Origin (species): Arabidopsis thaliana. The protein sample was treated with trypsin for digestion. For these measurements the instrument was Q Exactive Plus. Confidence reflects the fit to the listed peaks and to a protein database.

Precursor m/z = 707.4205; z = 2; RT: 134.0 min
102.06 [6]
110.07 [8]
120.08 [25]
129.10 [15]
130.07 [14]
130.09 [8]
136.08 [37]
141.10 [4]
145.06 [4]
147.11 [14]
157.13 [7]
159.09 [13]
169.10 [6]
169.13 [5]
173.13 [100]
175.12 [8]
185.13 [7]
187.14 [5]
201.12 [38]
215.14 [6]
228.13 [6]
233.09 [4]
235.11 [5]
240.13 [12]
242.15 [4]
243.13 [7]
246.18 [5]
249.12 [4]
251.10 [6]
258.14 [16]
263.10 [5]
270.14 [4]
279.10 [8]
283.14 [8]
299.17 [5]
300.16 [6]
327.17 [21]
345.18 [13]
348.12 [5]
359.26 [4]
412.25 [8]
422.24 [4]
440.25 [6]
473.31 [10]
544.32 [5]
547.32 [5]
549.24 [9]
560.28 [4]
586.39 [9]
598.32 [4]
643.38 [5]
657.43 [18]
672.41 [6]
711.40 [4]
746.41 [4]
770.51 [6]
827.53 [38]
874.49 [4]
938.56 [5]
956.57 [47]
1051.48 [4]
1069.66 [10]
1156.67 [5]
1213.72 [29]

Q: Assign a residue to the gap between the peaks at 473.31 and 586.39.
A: It works out to 113.08, which fits leucine or isoleucine (L/I) (residue mass 113.08).

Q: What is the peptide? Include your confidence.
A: SIGSIEGLALNLVK
Estimated probability: 99%

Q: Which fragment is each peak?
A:
102.06,imm. E
129.10,y1-H2O+
130.09,y1-NH3+
145.06,GS internal
147.11,y1+
157.13,LA-CO internal
173.13,a2+
185.13,LA internal
201.12,b2+
215.14,IE-CO internal
228.13,LN internal
240.13,b3-H2O+
242.15,GLA internal
243.13,IE internal
246.18,y2+
258.14,b3+
299.17,ALN internal
300.16,IEG internal
327.17,b4-H2O+
345.18,b4+
359.26,y3+
412.25,LALN internal
440.25,b5-H2O+
473.31,y4+
586.39,y5+
657.43,y6+
770.51,y7+
827.53,y8+
956.57,y9+
1069.66,y10+
1213.72,y12+

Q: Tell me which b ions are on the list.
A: b2, b3 and b4.

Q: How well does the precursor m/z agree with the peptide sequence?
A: Expected m/z 707.4192; deviation +1.8 ppm.